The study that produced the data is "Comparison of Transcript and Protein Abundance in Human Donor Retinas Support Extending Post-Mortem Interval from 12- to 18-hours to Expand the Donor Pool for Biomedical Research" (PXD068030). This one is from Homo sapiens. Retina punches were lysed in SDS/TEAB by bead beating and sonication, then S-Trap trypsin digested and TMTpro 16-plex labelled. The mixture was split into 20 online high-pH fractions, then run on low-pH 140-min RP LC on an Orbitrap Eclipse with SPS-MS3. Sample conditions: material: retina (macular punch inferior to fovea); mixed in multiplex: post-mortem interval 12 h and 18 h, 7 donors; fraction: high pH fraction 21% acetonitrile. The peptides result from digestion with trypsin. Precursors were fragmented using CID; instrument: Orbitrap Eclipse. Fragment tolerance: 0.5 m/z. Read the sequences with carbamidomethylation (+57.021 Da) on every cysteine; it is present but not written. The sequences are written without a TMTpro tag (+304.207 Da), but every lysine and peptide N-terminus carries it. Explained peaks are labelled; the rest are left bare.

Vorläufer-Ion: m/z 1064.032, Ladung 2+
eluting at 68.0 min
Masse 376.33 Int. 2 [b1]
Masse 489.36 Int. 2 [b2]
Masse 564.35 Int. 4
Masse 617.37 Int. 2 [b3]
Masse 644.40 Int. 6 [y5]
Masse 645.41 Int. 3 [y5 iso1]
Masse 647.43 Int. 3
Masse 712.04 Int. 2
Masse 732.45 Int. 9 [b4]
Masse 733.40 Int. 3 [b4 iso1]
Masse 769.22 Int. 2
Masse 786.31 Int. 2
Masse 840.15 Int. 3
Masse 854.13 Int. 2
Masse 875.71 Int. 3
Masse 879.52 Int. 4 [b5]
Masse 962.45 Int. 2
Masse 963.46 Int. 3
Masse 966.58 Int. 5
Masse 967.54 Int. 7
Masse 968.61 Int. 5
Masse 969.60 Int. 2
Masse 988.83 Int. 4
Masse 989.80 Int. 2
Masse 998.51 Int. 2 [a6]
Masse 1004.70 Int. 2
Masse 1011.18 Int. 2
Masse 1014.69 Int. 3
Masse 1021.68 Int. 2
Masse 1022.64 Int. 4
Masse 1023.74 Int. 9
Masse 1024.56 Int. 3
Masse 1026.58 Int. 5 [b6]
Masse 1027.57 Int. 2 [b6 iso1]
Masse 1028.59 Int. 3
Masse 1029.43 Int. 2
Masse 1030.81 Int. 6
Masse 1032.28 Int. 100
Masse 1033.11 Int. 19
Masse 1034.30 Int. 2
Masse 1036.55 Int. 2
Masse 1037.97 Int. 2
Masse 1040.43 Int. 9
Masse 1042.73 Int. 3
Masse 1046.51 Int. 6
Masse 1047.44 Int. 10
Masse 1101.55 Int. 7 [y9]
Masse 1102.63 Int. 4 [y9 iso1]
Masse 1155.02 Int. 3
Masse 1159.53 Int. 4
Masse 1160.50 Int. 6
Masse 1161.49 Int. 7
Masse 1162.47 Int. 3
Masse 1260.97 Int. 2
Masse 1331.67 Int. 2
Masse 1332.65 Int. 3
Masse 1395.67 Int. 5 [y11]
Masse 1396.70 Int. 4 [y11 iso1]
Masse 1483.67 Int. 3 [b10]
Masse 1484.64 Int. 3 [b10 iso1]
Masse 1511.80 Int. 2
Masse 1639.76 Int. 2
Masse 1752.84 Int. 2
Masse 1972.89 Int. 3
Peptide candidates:
  AIQDM[+15.9949]FPNMDQEVIR [probable]
Explained intensity: 19%
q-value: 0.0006
Protein: Toll-interacting protein (TOLLIP, Q9H0E2)
Organism: Homo sapiens
Neutral mass: 2126.049 Da